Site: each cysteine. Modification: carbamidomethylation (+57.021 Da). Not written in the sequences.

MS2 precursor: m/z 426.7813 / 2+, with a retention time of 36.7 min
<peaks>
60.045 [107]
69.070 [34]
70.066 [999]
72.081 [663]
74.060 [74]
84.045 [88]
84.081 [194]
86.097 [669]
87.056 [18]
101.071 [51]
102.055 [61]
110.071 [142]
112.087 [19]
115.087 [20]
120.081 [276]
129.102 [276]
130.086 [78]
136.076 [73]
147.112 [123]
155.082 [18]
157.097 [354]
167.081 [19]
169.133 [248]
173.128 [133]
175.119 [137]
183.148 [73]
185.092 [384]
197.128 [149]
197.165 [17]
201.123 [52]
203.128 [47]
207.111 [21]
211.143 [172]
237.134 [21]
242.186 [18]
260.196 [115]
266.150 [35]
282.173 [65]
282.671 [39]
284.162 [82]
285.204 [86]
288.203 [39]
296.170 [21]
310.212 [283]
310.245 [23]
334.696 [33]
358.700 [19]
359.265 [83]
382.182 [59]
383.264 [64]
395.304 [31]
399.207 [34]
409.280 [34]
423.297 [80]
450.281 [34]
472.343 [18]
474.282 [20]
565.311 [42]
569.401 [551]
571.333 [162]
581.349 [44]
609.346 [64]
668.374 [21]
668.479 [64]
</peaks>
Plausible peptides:
- SPVPLVLK (prob. 99%)
Chemical formula: C41H73N9O10
Calculated mass: 851.5480 Da
Cleavages seen: 7 of 7
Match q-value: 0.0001
From protein: UBA/TS-N domain-containing protein (TGGT1_232180, S7WBP2)
Observed mass: 851.548 Da
Residues whose order the peaks leave open: none
Peak labels:
  60.045 a1
  70.066 immonium P
  72.081 immonium V
  84.081 immonium K-17
  86.097 immonium L/I
  129.102 y1-18
  130.086 y1-17
  147.112 y1
  157.097 a2
  167.081 b2-18
  169.133 int(PV-28)
  183.148 int(PL-28)
  185.092 b2
  197.128 int(PV)
  211.143 int(PL)
  242.186 y2-18
  260.196 y2
  266.150 b3-18
  284.162 b3
  285.204 y5(2+)
  310.212 int(VPL)
  359.265 y3
  383.264 y7(2+)
  409.280 int(VPLV)
  423.297 int(PLVL)
  472.343 y4
  569.401 y5
Likely interfering peptide: QNRPIPPWIR/3 at m/z 426.25, with y1 175.119, y2 288.203, b3 399.207, y3 474.282, y4 571.333, b5 609.346

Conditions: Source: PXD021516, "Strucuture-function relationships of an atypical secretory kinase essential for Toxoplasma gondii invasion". Organism: Toxoplasma gondii GT1. Digest: trypsin. Spectra from Q Exactive Plus.